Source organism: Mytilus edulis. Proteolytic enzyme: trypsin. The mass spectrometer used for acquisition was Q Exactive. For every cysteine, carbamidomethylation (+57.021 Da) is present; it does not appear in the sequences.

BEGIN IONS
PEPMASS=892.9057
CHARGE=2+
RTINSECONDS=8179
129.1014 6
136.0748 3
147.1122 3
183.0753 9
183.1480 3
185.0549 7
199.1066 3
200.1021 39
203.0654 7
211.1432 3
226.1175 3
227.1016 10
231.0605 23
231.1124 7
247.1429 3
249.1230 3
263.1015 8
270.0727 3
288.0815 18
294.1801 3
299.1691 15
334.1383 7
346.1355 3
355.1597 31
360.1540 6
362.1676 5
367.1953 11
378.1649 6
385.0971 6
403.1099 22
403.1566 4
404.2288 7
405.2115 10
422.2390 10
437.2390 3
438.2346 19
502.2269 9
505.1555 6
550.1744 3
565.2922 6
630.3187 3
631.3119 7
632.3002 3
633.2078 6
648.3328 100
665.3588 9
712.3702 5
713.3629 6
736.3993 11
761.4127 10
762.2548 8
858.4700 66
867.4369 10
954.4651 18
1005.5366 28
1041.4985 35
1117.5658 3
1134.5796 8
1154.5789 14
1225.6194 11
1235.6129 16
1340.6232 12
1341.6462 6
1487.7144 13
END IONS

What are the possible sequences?
DDGDFTEFPLPEQFK
Match probability: 99%
Competing matches: none found

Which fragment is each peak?
147.1122 = y1, 294.1801 = y2, 422.2390 = y3, 648.3328 = y5, 761.4127 = y6, 858.4700 = y7, 1005.5366 = y8, 1134.5796 = y9, 231.0605 = b2, 288.0815 = b3, 403.1099 = b4, 550.1744 = b5, 129.1014 = y1-18, 404.2288 = y3-18, 405.2115 = y3-17, 630.3187 = y5-18, 631.3119 = y5-17, 270.0727 = b3-18, 385.0971 = b4-18, 633.2078 = b6-18, 762.2548 = b7-18, 203.0654 = a2, 183.1480 = internal PL-28, 199.1066 = internal PE-28, 211.1432 = internal PL, 227.1016 = internal PE, 231.1124 = internal FT-18, 249.1230 = internal FT, 263.1015 = internal DF, 355.1597 = internal PEQ, 360.1540 = internal FTE-18, 378.1649 = internal FTE, 437.2390 = internal PLPE, 502.2269 = internal PEQF, 565.2922 = internal PLPEQ
Another precursor seems to contribute: AQVFDALSSMANIAGYK (2+, m/z 893.45): 200.1021 = b2, 299.1691 = b3, 367.1953 = y3, 438.2346 = y4, 632.3002 = b6, 665.3588 = y6, 736.3993 = y7, 867.4369 = y8, 954.4651 = y9, 1041.4985 = y10, 1154.5789 = y11, 1225.6194 = y12, 1487.7144 = y14